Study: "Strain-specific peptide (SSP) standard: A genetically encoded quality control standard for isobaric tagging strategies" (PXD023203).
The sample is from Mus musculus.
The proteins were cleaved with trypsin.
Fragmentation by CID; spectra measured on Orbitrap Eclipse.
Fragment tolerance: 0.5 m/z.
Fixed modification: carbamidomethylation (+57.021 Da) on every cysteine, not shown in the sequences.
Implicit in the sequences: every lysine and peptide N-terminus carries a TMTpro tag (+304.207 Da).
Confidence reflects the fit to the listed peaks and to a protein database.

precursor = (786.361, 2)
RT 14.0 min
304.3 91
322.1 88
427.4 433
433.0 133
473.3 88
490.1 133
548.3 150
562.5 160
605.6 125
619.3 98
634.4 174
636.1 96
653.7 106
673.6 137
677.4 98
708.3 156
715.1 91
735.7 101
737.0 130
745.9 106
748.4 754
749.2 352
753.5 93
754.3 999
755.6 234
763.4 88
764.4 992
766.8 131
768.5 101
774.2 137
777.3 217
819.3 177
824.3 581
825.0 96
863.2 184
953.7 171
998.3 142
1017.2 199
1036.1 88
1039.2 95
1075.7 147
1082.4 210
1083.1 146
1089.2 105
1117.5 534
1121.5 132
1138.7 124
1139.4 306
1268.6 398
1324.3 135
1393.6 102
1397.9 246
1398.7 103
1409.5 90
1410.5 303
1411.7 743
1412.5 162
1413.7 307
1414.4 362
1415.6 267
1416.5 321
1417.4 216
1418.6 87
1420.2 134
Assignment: QFEDEEGEER (prob. 0.99)
Modifications: only the fixed ones
Theoretical neutral mass: 1570.7072 Da
Share of listed intensity explained: 25%
Bond coverage: 6 of 9
Measured neutral mass: 1570.707 Da
Order taken from the database: F2-E3, G7-E8, E9-R10
Ions assigned: y2 at 304.3, y3 or b1 at 433.0, y4 at 490.1, y5 at 619.3, y6 at 748.4, y6 isotope at 749.2, precursor-H2O(2+) at 777.3, b4 at 824.3, y7 at 863.2, b6 at 1082.4, b7-H2O at 1121.5, y9 at 1139.4, b8 at 1268.6